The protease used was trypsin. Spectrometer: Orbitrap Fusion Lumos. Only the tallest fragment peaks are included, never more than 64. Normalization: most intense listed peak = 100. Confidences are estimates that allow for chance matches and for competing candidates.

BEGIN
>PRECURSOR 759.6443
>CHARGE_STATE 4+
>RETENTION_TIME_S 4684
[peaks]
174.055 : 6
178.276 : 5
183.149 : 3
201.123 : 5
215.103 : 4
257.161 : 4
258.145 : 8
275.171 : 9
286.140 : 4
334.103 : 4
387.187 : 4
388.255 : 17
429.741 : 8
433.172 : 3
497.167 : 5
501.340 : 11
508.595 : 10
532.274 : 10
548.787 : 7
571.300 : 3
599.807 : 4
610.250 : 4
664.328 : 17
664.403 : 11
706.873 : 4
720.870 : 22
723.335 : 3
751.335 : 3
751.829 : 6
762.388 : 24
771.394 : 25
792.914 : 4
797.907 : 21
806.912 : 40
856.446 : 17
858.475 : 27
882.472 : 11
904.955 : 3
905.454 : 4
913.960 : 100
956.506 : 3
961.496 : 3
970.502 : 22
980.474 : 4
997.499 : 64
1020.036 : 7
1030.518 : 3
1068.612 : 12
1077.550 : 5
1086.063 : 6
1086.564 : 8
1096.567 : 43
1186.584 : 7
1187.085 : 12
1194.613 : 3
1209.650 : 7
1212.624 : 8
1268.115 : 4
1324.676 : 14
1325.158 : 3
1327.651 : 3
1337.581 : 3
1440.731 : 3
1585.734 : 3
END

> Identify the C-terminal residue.
K, that is, lysine.

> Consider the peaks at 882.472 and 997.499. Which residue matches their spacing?
Gap 115.027: aspartate (D), residue mass 115.027.

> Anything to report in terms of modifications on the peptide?
Yes - dioxidation on W21.

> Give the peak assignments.
275.17: y2
388.26: y3
501.34: y4
664.40: y5
882.47: y6
997.50: y7
1096.57: y8
548.79: y8^2
1209.65: y9
1324.68: y10
599.81: b11^2
1327.65: b12
664.33: b12^2
1440.73: b13
720.87: b13^2
771.39: b14^2
806.91: b15^2
856.45: b16^2
571.30: b16^3
913.96: b17^2
970.50: b18^2
1020.04: b19^2
1077.55: b20^2
1186.58: b21^2
1268.12: b22^2
257.16: y2-H2O
258.15: y2-NH3
980.47: y7-NH3
762.39: b14-H2O^2
797.91: b15-H2O^2
904.96: b17-H2O^2
905.45: b17-NH3^2
961.50: b18-H2O^2
215.10: int VD
286.14: int AVD
334.10: int DW(+31.99)
387.19: int TAVD
433.17: int VDW(+31.99)
497.17: int DW(+31.99)Y
610.25: int DW(+31.99)YL
1187.09: b21^2 M+1

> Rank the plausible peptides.
KIAEVDREGAEELTAVDIVDW(+31.99)YLLQK (0.90)

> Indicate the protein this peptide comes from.
DNA replication licensing factor MCM6 (MCM6, P53091), residues 919 to 944.